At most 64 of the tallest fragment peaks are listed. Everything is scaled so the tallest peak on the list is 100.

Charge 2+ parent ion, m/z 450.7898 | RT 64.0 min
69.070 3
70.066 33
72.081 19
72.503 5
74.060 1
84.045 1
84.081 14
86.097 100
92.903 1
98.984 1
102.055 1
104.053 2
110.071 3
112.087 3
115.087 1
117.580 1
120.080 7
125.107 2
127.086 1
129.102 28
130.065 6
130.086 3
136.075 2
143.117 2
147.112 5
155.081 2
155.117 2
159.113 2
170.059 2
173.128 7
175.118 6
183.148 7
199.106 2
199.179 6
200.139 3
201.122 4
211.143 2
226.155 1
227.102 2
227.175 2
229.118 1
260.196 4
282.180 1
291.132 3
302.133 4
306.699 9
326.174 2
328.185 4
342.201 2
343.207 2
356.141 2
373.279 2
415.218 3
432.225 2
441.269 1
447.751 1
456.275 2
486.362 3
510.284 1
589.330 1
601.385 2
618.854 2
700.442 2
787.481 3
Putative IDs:
  LSVDLLIK	very high, 99%
Mods: none
Elemental formula: C42H77N9O12
Theoretical neutral mass: 899.5692 Da
Error: -4.6 ppm
Explained intensity: 61%
Protein match: Delta-aminolevulinic acid dehydratase (hemB, A0A0K2GB49)
Observed mass: 899.565 Da
Marked peaks:
mz,ion
86.097,immonium L/I
129.102,y1-H2O
72.081,immonium V
84.081,immonium K-NH3
173.128,a2
199.179,LL-CO internal
147.112,y1
201.122,b2
328.185,VDL internal
302.133,SVD internal
260.196,y2
787.481,y7
415.218,b4
486.362,y4
130.086,y1-NH3
601.385,y5
342.201,DLL internal
373.279,y3
227.175,LL internal
441.269,VDLL internal
229.118,DL internal
510.284,b5-H2O
282.180,b3-H2O

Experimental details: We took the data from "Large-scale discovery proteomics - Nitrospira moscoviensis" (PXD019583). The sample material stems from Nitrospira moscoviensis. Soluble proteins: bead/sonication lysis, TCA precipitation, urea, DTT/IAM, trypsin, high pH RP fractionation (8 fractions). Membranes: French press, ultracentrifugation, DDM solubilisation, LysC/trypsin/chymotrypsin digests, Oasis HLB. Nano-LC DDA on Q Exactive Plus, duplicate injections. The sample: run type: fraction series; strain: M-1; genome: NZ_CP011801.1; material: cells; medium: NOB mineral salts medium with nitrite; setting: membrane bioreactor, steady state; extract: soluble protein fraction, high pH reversed-phase fractionated; fraction: high pH fraction 6. Proteins were proteolysed with trypsin.